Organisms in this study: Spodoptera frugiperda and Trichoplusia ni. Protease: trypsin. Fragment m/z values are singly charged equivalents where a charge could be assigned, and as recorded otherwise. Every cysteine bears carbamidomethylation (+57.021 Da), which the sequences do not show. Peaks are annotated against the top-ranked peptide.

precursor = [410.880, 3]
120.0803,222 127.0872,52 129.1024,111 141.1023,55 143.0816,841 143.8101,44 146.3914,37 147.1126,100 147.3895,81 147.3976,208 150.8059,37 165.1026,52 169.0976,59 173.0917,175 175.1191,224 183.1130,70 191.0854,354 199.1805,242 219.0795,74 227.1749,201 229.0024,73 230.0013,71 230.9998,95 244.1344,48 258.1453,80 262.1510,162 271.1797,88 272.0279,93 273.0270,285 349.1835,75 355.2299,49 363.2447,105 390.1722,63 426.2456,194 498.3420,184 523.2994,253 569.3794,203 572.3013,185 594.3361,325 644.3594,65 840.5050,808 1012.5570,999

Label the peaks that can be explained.
y9: 1012.5570
y7: 840.5050
a2: 191.0854
int. IL-CO: 199.1805
y1: 175.1191
y5: 569.3794
int. IL: 227.1749
y10++: 572.3013
y4: 498.3420
y6++: 363.2447
y2-NH3: 271.1797
b2: 219.0795
int. AP: 169.0976
int. AP-CO: 141.1023

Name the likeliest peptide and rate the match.
SMGDN[+0.9840]RAPILR
Posterior probability: 99%
Next best: none

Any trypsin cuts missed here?
1 missed, following R6.